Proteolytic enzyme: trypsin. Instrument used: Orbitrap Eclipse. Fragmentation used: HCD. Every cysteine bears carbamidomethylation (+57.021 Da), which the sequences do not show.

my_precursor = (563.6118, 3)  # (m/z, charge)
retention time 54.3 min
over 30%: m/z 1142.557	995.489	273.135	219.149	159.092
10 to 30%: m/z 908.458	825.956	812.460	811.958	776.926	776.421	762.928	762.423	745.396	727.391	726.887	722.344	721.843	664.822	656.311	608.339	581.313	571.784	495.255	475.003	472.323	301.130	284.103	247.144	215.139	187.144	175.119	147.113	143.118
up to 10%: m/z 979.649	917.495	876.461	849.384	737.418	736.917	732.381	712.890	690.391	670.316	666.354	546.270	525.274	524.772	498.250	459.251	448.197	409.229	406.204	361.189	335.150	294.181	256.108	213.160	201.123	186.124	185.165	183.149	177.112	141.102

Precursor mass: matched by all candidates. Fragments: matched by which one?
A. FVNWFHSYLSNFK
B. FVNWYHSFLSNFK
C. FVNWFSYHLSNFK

C

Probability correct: 99%
Fragment assignments: 219.15 [a2], 1142.56 [y9], 273.14 [int NW-CO], 995.49 [y8], 159.09 [imm W], 745.40 [y6], 301.13 [int NW], 495.26 [y4], 608.34 [y5], 727.39 [y6-H2O], 247.14 [b2], 571.78 [y9 2+], 147.11 [y1], 908.46 [y7], 722.34 [y11 2+ isotope], 721.84 [y11 2+], 664.82 [y10 2+], 656.31 [y10-NH3 2+], 294.18 [y2], 448.20 [int NWF], 498.25 [y8 2+], 201.12 [int LS], 361.19 [b3]